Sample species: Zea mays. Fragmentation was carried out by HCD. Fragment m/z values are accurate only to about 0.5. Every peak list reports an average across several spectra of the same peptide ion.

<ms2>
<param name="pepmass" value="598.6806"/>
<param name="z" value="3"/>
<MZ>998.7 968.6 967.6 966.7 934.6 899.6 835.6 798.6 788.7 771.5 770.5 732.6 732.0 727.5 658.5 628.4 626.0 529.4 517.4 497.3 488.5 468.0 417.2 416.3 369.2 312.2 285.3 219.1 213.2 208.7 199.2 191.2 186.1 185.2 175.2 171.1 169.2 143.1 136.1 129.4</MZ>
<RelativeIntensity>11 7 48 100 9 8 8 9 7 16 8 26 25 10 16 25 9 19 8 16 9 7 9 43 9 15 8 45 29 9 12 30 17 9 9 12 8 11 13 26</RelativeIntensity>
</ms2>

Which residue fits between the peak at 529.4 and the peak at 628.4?
The separation is 99.0, consistent with valine (V) at residue mass 99.1.

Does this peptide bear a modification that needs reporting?
No.

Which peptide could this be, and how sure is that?
FALPDVGKPAAVVLPGSR - 99%

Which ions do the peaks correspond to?
- 966.7: y10+
- 967.6: y10+ 13C
- 219.1: b2+
- 416.3: y4+
- 191.2: a2+
- 628.4: y6+
- 732.0: y15++
- 529.4: y5+
- 727.5: y7+
- 488.5: y15+++
- 175.2: y1+
- 208.7: y4++
- 417.2: y4+ 13C
- 798.6: y8+
- 626.0: y13++
- 788.7: y16++

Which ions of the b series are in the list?
b2.